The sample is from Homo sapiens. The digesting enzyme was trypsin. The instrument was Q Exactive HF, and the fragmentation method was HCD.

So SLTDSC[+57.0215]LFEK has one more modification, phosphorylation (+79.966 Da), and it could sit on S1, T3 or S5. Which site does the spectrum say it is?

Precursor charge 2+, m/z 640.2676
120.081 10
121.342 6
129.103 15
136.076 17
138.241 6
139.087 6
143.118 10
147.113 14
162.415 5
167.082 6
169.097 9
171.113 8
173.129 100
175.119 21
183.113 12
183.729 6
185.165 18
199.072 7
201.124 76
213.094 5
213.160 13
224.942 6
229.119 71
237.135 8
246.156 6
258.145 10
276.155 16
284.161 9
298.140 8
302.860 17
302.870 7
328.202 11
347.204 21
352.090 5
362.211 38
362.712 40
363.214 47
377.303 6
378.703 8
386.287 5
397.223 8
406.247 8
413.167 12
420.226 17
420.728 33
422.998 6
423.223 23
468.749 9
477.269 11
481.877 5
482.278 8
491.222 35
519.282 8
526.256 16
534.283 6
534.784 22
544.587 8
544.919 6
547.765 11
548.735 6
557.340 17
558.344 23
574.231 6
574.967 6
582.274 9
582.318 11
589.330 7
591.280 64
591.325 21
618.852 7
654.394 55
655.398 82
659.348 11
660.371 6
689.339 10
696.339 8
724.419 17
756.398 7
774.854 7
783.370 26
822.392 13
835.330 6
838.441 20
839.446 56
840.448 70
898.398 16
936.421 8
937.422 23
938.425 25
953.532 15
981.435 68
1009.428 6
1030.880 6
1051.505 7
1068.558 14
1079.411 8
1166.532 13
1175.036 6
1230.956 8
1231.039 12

A modification at T3 accounts for b2 at 201.124 and y8 at 1079.411, whereas one at S1 does not. With the modification on T3 there is a fit to y6 at 783.370 and y7 at 898.398; with it on S5 there is not. site: T3 | peptide: SLT[+79.9663]DSC[+57.0215]LFEK.

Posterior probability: 99%
Explained peaks:
120.081  F immonium
129.103  y1-18
147.113  y1
173.129  a2
183.113  b2-18
201.124  b2
258.145  y2-18
276.155  y2
284.161  b3-98
423.223  y3
491.222  y8-98^2
519.282  y4-17
547.765  y9-98^2
591.280  precursor-98^2
696.339  y5
783.370  y6
898.398  y7
981.435  y8-98
1079.411  y8